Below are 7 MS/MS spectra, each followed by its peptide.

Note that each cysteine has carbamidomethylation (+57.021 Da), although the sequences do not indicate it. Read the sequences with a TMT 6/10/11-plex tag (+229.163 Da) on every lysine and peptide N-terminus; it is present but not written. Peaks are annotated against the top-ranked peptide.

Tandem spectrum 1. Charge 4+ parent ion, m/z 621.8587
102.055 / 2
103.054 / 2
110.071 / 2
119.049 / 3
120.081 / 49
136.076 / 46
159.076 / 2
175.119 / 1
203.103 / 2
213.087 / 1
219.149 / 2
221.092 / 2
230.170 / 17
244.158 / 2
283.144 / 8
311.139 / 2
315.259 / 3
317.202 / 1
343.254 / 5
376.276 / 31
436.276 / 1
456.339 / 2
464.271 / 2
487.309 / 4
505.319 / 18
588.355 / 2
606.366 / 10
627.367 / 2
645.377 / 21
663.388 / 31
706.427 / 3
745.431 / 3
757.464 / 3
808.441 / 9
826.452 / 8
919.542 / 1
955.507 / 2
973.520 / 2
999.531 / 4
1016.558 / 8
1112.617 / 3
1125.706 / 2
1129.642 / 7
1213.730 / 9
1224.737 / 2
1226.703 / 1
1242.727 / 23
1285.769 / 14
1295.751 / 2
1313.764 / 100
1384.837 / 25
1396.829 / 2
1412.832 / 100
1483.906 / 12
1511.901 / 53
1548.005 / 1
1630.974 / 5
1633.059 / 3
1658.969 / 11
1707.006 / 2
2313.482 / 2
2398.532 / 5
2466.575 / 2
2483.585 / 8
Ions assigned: [(1412.832, "b11"), (1313.764, "b10"), (1511.901, "b12"), (120.081, "immonium F"), (136.076, "immonium Y"), (663.388, "y4"), (376.276, "y1"), (1384.837, "a11"), (1242.727, "b9"), (645.377, "y4-H2O"), (505.319, "y2"), (230.170, "intact tag"), (1285.769, "a10"), (1483.906, "a12"), (1658.969, "b13"), (606.366, "y3"), (808.441, "y5-H2O"), (826.452, "y5"), (1016.558, "b7"), (283.144, "internal FY-CO"), (1129.642, "b8"), (1630.974, "a13"), (343.254, "b1"), (999.531, "b7-NH3"), (487.309, "y2-H2O"), (1112.617, "b8-NH3"), (315.259, "a1"), (745.431, "b5"), (973.520, "y6"), (588.355, "y3-H2O"), (159.076, "internal GT"), (456.339, "b2"), (102.055, "immonium E"), (221.092, "internal YG"), (244.158, "y2-H2O 2+"), (955.507, "y6-H2O"), (311.139, "internal FY"), (1295.751, "b10-H2O")]
Hits:
* IISSDRDLLAVVFYGTEK | 0.99

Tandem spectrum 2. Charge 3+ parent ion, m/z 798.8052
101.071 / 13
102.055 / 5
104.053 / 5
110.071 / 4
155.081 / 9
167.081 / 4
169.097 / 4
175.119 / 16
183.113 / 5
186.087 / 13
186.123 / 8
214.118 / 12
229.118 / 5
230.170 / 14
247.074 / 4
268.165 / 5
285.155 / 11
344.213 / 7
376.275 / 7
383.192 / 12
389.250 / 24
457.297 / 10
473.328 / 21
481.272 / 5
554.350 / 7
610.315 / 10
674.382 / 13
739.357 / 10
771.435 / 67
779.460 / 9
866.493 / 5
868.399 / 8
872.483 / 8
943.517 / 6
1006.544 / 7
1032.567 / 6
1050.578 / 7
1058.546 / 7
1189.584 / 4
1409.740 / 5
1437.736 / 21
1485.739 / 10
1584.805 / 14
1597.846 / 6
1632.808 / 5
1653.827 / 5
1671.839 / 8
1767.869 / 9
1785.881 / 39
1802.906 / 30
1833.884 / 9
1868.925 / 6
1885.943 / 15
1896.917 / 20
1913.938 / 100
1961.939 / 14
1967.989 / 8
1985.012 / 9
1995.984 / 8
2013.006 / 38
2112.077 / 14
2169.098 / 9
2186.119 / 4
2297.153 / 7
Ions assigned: [(473.328, "y2"), (230.170, "intact tag"), (101.071, "immonium Q"), (457.297, "b2"), (779.460, "b5"), (376.275, "y1"), (344.213, "b1"), (554.350, "b3"), (1050.578, "b8-H2O"), (866.493, "b6")]
Hits:
* NLPPQSTTLLPTTSLQPK | 0.90

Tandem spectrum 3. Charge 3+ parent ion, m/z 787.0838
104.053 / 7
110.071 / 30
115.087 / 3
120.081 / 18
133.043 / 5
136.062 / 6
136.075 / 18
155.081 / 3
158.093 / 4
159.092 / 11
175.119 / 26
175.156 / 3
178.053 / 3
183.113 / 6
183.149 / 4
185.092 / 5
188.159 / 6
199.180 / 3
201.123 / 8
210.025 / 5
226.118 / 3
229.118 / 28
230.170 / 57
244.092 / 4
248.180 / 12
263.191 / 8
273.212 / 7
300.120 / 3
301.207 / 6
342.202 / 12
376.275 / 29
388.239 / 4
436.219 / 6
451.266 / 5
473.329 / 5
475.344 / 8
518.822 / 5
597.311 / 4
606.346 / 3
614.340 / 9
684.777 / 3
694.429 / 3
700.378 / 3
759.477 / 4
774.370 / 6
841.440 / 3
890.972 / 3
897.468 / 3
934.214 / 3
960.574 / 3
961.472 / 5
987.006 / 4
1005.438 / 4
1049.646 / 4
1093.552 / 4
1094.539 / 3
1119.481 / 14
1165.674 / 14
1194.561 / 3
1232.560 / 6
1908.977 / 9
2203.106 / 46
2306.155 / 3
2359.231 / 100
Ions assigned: [(2359.231, "p"), (230.170, "intact tag"), (175.119, "y1"), (136.075, "immonium Y"), (1165.674, "y7"), (159.092, "immonium W"), (1908.977, "b13"), (273.212, "a1"), (104.053, "immonium M"), (301.207, "b1"), (451.266, "y3"), (518.822, "y6 2+"), (388.239, "b2"), (158.093, "y1-NH3"), (1194.561, "b9"), (841.440, "y12-NH3 2+")]
Hits:
* ASWSSLSMDEKVELYR | 0.90

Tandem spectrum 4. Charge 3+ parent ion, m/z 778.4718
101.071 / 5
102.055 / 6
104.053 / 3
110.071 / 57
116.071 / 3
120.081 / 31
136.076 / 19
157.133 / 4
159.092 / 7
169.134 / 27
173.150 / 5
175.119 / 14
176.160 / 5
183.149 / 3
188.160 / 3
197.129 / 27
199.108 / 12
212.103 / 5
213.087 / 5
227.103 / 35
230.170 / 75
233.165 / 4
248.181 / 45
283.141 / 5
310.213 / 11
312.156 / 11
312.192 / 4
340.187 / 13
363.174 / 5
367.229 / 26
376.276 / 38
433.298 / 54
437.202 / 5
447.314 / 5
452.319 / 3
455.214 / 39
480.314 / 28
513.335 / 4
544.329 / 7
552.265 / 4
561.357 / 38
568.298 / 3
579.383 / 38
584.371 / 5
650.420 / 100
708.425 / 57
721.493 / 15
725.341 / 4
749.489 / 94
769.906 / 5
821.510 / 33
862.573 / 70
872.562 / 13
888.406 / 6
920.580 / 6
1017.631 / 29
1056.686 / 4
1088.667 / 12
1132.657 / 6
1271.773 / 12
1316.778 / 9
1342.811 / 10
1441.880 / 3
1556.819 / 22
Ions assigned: [(650.420, "b4"), (749.489, "b5"), (230.170, "intact tag"), (862.573, "b6"), (110.071, "immonium H"), (708.425, "y4"), (433.298, "y2"), (455.214, "internal PEID"), (561.357, "y3"), (579.383, "b3"), (376.276, "y1"), (227.103, "internal PE"), (821.510, "y5"), (120.081, "immonium F"), (1017.631, "y7"), (480.314, "b2"), (197.129, "internal PV"), (169.134, "internal PV-CO"), (367.229, "b1"), (721.493, "a5"), (340.187, "internal LPE"), (1088.667, "b8"), (199.108, "internal PE-CO"), (310.213, "internal VLP"), (312.156, "internal DPV"), (1316.778, "b10"), (544.329, "y3-NH3"), (102.055, "immonium E"), (1132.657, "y8"), (920.580, "y6"), (101.071, "immonium Q"), (213.087, "internal DP"), (552.265, "internal PEIDP"), (452.319, "a2")]
Hits:
* HIVAVLPEIDPVLFQGK | 0.99

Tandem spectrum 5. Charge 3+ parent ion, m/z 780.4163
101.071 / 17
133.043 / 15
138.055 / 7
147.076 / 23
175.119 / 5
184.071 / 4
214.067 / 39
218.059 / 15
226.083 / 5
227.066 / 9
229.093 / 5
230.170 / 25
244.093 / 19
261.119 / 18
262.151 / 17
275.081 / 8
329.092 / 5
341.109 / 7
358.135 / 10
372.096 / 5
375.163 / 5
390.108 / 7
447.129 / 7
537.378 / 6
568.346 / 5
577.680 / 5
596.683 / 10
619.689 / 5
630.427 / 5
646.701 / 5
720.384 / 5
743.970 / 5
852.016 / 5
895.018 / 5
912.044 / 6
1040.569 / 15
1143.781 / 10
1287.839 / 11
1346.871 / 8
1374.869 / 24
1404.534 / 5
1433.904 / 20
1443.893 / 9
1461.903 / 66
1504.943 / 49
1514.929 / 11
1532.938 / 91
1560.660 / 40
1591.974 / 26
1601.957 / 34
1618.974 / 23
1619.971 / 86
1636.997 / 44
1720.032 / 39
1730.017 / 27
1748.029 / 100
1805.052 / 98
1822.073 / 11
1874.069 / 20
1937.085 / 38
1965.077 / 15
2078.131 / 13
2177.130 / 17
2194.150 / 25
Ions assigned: [(1748.029, "b11"), (1805.052, "b12"), (1532.938, "b9"), (1619.971, "b10"), (1461.903, "b8"), (1504.943, "a9"), (1720.032, "a11"), (1937.085, "a13"), (1601.957, "b10-H2O"), (1730.017, "b11-H2O"), (1591.974, "a10"), (230.170, "intact tag"), (1374.869, "b7"), (147.076, "y1"), (1433.904, "a8"), (244.093, "y2-NH3"), (261.119, "y2"), (101.071, "immonium Q"), (133.043, "immonium C(cam)"), (218.059, "internal GC"), (1965.077, "b13"), (1514.929, "b9-H2O"), (1287.839, "b6"), (358.135, "y3-NH3"), (1143.781, "b4"), (1443.893, "b8-H2O"), (275.081, "internal CN"), (1346.871, "a7"), (375.163, "y3"), (229.093, "internal NN")]
Hits:
* KKQAGSSSASQGCNNQ | 0.99

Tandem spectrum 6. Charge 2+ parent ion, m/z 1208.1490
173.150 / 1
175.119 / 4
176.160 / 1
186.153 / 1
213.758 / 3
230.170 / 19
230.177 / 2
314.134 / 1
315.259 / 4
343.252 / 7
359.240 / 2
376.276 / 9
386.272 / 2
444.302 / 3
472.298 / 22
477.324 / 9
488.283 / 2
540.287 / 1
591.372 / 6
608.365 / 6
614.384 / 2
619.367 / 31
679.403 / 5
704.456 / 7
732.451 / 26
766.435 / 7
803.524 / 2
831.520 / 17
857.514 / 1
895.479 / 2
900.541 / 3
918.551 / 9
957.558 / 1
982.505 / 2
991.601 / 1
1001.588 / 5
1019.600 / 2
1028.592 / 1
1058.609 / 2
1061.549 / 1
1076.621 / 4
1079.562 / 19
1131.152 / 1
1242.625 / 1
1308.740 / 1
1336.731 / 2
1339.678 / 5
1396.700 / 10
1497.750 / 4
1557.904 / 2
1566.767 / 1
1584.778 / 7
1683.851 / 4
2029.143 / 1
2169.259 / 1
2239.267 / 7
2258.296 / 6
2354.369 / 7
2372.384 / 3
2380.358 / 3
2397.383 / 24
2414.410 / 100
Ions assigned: [(619.367, "b3"), (732.451, "b4"), (472.298, "b2"), (1079.562, "y8"), (230.170, "intact tag"), (831.520, "b5"), (1396.700, "y11"), (477.324, "y2"), (376.276, "y1"), (918.551, "b6"), (343.252, "b1"), (766.435, "y5"), (1584.778, "y13"), (704.456, "a4"), (591.372, "a3"), (608.365, "y3"), (1339.678, "y10"), (679.403, "y4"), (1001.588, "b7-H2O"), (1497.750, "y12"), (1076.621, "b8"), (1683.851, "y14"), (315.259, "a1"), (444.302, "a2"), (900.541, "b6-H2O"), (1058.609, "b8-H2O"), (895.479, "y6"), (1336.731, "b10"), (1019.600, "b7"), (803.524, "a5"), (982.505, "y7"), (1061.549, "y8-H2O"), (1308.740, "a10"), (1242.625, "y9"), (991.601, "a7"), (1566.767, "y13-H2O"), (314.134, "internal PSE")]
Hits:
* LEFIVSTGPYPSESAMTK | 0.99

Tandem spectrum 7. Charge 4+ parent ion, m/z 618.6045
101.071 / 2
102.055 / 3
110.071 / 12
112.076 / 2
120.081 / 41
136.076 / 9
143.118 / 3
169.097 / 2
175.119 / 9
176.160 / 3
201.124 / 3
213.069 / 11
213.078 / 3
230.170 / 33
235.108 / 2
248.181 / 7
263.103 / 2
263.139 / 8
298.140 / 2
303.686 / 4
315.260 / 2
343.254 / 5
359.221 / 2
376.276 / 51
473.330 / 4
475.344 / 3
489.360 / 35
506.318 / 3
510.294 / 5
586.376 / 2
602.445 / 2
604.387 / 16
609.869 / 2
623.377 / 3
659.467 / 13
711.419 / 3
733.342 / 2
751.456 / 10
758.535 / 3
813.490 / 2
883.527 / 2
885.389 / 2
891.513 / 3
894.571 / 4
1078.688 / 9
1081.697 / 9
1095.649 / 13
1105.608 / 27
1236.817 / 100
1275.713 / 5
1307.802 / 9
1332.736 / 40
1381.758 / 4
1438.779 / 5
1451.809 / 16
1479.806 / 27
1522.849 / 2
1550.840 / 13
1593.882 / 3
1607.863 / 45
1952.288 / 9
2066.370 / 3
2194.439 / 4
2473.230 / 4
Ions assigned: [(376.276, "y1"), (1607.863, "b12"), (120.081, "immonium F"), (1332.736, "b9"), (489.360, "y2"), (230.170, "intact tag"), (1105.608, "b6"), (1479.806, "b10"), (1451.809, "a10"), (604.387, "y3"), (1550.840, "b11"), (751.456, "y4"), (1275.713, "b8"), (891.513, "b4"), (263.103, "internal FD"), (586.376, "y3-H2O"), (235.108, "internal FD-CO"), (1522.849, "a11")]
Hits:
* SGCKVDLGGFAGLFDLK | 0.99

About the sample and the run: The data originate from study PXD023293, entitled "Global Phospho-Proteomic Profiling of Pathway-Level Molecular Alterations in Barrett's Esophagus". The origin of the sample is Homo sapiens. Digestion: trypsin. Mass spectrometer: Q Exactive HF-X. Where isotope peaks gave a fragment's charge, it was converted to its singly charged m/z.